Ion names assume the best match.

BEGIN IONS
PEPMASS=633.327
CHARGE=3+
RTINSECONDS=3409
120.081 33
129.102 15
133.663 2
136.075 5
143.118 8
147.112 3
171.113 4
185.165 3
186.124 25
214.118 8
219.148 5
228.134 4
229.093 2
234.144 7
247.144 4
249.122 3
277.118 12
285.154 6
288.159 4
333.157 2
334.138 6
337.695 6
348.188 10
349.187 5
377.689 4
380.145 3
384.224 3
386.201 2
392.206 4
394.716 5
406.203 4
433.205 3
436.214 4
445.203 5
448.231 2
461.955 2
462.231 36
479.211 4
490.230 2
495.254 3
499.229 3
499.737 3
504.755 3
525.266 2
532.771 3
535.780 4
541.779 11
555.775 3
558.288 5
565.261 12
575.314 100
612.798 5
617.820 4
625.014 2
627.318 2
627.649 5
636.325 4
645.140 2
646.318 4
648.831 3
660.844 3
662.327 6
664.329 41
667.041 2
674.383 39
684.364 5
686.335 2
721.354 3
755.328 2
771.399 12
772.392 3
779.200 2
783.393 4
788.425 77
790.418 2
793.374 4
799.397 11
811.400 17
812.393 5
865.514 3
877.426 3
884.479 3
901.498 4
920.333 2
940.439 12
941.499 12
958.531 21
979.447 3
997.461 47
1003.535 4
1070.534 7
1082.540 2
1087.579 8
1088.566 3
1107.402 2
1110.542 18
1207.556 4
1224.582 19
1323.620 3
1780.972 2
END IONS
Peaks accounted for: y1 +K 147.112, y2 +S 234.144, y3 +N 348.188, y4 +N 462.231, y5 +L 575.314, y5^2 288.159, y6 +V 674.383, y6^2 337.695, y7 +N 788.425, y7^2 394.716, y9 +GL 958.531, y10 +E 1087.579, y11^2 +F 617.820, b2 +GK 186.124, b3 +Y 349.187, b4 +S 436.214, b5 +E 565.261, b6 +V 664.329, b7 +F 811.400, b7^2 406.203, b8 +E 940.439, b9 +G 997.461, b9^2 499.229, b10 +L 1110.542, b10^2 555.775, b11 +N 1224.582, b11^2 612.798, b12^2 +V 662.327, y1-H2O 129.102, y4-NH3 445.203, y5-NH3 558.288, y7-NH3 771.399, y7-NH3^2 386.201, y8-NH3 884.479, y9-NH3 941.499, y10-NH3^2 535.780, b6-H2O 646.318, b9-H2O 979.447, b9-H2O^2 490.230, b11-NH3 1207.556, parent-H2O^3 627.318, parent-NH3^3 627.649, internal-GL-CO 143.118, internal-GL 171.113, internal-NV 214.118, internal-VF-CO 219.148, internal-LN 228.134, internal-NN 229.093, internal-VF 247.144, internal-FE-CO 249.122, internal-FE 277.118, internal-GLN 285.154, internal-FEG 334.138, internal-YSE 380.145, internal-GLNV 384.224, internal-VFEG 433.205, internal-YSEV 479.211, immonium F 120.081, immonium Y 136.075
Rank 1: GKYSEVFEGLNVLNNSK (99%)
Formula: C84H132N22O28 | Monoisotopic mass: 1896.9581 Da | Cleavages seen: 15 of 16 | Protein: Casein kinase II subunit alpha (cka1, P40231) | Species: Schizosaccharomyces pombe | Neutral mass: 1896.959 Da

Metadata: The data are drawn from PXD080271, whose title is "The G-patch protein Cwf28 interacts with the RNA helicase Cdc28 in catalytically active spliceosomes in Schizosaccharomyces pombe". Organism of origin: Schizosaccharomyces pombe. The study asks which proteins associate with the essential fission yeast G-patch protein Cwf28, to place it within the spliceosome. Native Cwf28-containing complexes were isolated by tandem affinity purification from a TAP-tagged strain and identified by LC-MS/MS. Two biological replicates were each measured in technical duplicate, with no control pulldown. Tandem affinity purification of Cwf28-TAP complexes; DTT reduction, iodoacetamide alkylation, overnight trypsin digestion, C18 microtip cleanup; nanoLC C18 60-min gradient on Orbitrap Elite, DDA Top15 HCD; technical duplicates; MaxQuant iBAQ. The protein sample was treated with trypsin for digestion. MS2 spectra: HCD, acquired on LTQ Orbitrap Elite.